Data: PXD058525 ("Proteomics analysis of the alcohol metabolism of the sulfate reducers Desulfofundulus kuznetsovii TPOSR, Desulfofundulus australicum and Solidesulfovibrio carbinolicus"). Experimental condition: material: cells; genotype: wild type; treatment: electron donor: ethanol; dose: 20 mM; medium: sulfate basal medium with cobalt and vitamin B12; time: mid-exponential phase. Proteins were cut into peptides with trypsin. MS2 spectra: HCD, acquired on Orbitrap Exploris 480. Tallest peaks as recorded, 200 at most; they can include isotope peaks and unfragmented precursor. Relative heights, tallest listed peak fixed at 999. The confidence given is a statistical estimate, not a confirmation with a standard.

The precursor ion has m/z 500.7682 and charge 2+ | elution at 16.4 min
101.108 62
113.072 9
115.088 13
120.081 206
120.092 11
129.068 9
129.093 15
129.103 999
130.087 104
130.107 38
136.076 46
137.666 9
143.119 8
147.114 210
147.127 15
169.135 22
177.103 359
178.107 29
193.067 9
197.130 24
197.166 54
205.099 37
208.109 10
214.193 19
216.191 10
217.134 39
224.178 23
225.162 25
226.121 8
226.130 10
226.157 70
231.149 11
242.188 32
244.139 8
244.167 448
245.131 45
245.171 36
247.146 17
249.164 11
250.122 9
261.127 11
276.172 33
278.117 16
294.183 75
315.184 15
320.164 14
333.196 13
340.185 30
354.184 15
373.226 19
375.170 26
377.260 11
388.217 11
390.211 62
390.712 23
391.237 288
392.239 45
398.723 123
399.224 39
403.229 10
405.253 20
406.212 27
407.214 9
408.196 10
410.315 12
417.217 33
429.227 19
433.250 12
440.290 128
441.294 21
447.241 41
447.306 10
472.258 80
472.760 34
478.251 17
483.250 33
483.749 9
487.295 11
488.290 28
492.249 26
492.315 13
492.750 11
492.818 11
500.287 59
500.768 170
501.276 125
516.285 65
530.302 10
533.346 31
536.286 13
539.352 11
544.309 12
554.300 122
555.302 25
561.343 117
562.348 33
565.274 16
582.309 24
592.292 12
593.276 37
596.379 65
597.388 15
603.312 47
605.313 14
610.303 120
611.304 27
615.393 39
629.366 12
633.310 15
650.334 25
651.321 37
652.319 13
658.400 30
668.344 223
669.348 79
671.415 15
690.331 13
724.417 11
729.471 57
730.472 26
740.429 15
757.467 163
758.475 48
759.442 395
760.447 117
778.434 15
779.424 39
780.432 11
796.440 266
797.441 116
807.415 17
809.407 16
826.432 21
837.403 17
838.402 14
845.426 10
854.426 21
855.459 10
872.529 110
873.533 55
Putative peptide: GFKNYPFK, 99%
Mods: none
Molecular formula: C50H69N11O11
Mass error: +4.0 ppm
Explained intensity: 58%
Backbone bonds with an ion: 7 of 7
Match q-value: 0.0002
Protein: Large ribosomal subunit protein uL15 (rplO, A0A4P6HP19)
Observed mass: 999.522 Da
Peak identities:
| m/z | ion |
|---|---|
| 101.108 | K immonium |
| 120.081 | F immonium |
| 129.103 | y1-18 |
| 130.087 | y1-17 |
| 130.107 | y1-18 iso1 |
| 136.076 | Y immonium |
| 147.114 | y1 |
| 177.103 | a2 |
| 178.107 | a2 iso1 |
| 205.099 | b2 |
| 217.134 | internal PF-28 |
| 245.131 | internal PF |
| 250.122 | internal NY-28 |
| 261.127 | internal YP |
| 276.172 | y2-18 |
| 278.117 | internal NY |
| 294.183 | y2 |
| 315.184 | b3-18 |
| 333.196 | b3 |
| 354.184 | b6^2+ |
| 373.226 | y3-18 |
| 375.170 | internal NYP |
| 390.211 | y6-17^2+ |
| 390.712 | y6-17^2+ iso1 |
| 391.237 | y3 |
| 392.239 | y3 iso1 |
| 398.723 | y6^2+ |
| 399.224 | y6^2+ iso1 |
| 406.212 | internal KNY |
| 407.214 | internal KNY iso1 |
| 408.196 | internal YPF |
| 429.227 | b4-18 |
| 447.241 | b4 |
| 472.258 | y7^2+ |
| 472.760 | y7^2+ iso1 |
| 500.768 | precursor^2+ |
| 536.286 | y4-18 |
| 554.300 | y4 |
| 555.302 | y4 iso1 |
| 582.309 | a5 |
| 592.292 | b5-18 |
| 593.276 | b5-17 |
| 610.303 | b5 |
| 611.304 | b5 iso1 |
| 651.321 | y5-17 |
| 652.319 | y5-17 iso1 |
| 668.344 | y5 |
| 669.348 | y5 iso1 |
| 690.331 | b6-17 |
| 796.440 | y6 |
| 797.441 | y6 iso1 |
| 826.432 | a7 |
| 837.403 | b7-17 |
| 838.402 | b7-17 iso1 |
| 854.426 | b7 |
Probable second peptide in the scan: KIYGVPVPK/2 at m/z 500.82, with b2 242.188, y2 244.167, b3 405.253, y4 440.290, b5 561.343, y6 596.379, b6 658.400, b7 757.467, y7 759.442, y8 872.529